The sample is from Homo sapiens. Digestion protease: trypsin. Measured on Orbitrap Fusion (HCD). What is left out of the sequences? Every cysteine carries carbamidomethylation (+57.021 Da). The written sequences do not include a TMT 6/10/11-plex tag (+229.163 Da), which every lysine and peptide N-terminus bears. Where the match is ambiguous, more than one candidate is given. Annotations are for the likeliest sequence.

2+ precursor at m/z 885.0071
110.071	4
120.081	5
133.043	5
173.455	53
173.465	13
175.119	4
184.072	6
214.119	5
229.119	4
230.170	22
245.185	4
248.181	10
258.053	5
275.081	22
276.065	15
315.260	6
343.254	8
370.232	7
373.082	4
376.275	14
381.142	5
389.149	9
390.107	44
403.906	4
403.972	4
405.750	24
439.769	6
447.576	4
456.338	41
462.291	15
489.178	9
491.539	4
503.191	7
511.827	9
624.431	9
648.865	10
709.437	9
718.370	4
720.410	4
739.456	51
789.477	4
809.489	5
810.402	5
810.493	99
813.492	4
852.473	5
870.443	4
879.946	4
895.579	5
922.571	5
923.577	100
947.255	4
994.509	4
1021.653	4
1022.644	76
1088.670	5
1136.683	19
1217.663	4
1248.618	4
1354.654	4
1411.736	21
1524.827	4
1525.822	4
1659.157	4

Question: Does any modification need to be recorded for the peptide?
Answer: No, there is none to report.

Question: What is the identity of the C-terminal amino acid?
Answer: L/I = leucine or isoleucine.

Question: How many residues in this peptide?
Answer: It has 14 residues.

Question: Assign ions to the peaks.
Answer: {"245.19": "y_2", "343.25": "b_1", "456.34": "b_2", "624.43": "b_4", "739.46": "b_5", "810.49": "b_6", "923.58": "b_7", "1022.64": "b_8", "1136.68": "b_9", "1411.74": "b_11", "1524.83": "b_12", "315.26": "a_1", "895.58": "a_7", "214.12": "internal-VN", "229.12": "internal-DL", "275.08": "internal-NC", "276.07": "internal-CD", "389.15": "internal-CDL", "390.11": "internal-NCD", "489.18": "internal-VNCD", "503.19": "internal-NCDL", "133.04": "immonium C(cam)", "230.17": "cleaved tag", "1525.82": "b_12 M+1"}

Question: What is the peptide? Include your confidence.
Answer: LLPADALVNCDLLL
Assignment confidence: confident, 99%

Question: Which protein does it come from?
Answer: TBC1 domain family member 4 (TBC1D4, O60343), residues 1268 to 1281.

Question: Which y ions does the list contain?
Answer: y2.

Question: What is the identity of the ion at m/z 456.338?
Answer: That peak, m/z 456.338, is b_2: the first 2 residues (LL), charge 1+.

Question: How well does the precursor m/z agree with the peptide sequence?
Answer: We calculate m/z 885.0077, so the error is -0.6 ppm.